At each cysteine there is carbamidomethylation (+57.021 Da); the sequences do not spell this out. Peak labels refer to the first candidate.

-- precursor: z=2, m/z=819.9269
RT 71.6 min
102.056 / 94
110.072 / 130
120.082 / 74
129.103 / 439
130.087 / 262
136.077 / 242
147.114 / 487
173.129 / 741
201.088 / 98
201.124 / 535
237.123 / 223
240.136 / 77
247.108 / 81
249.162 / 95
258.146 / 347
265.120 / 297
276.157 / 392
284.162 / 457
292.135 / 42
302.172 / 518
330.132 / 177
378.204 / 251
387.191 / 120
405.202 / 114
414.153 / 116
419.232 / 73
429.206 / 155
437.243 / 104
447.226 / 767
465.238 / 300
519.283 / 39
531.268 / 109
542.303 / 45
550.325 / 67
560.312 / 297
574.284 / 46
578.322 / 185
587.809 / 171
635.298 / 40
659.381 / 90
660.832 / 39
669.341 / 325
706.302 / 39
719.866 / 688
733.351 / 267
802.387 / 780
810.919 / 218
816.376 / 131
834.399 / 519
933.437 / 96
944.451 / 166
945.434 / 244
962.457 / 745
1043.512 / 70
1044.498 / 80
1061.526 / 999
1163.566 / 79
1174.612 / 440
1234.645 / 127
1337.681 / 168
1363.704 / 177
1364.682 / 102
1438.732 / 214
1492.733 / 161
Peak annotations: 147.114 = y1, 276.157 = y2, 405.202 = y3, 733.351 = y6, 834.399 = y7, 962.457 = y8, 1061.526 = y9, 531.268 = y9++, 1174.612 = y10, 587.809 = y10++, 1337.681 = y11, 669.341 = y11++, 1438.732 = y12, 719.866 = y12++, 201.124 = b2, 302.172 = b3, 465.238 = b4, 578.322 = b5, 560.312 = b10++, 1234.645 = b11, 1363.704 = b12, 1492.733 = b13, 129.103 = y1-H2O, 130.087 = y1-NH3, 258.146 = y2-H2O, 387.191 = y3-H2O, 944.451 = y8-H2O, 945.434 = y8-NH3, 1043.512 = y9-H2O, 1044.498 = y9-NH3, 660.832 = y11-NH3++, 284.162 = b3-H2O, 447.226 = b4-H2O, 659.381 = b6-H2O, 173.129 = a2, 437.243 = a4, 550.325 = a5, 810.919 = parent-H2O++, 237.123 = internal TY-CO, 247.108 = internal TY-H2O, 265.120 = internal TY, 378.204 = internal ITY, 102.056 = E immonium, 136.077 = Y immonium
Ranking: {"SITYLVQTGRDEEK": "99%"}
Elemental formula: C70H115N19O26
Monoisotopic mass: 1637.8261 Da
Precursor mass error: +8.0 ppm
Intensity explained: 85%
Bond coverage: 11 of 13
Neutral mass: 1637.839 Da
Order taken from the database: S1-I2, G9-R10

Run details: Source organism: Homo sapiens. Ions fragmented via HCD.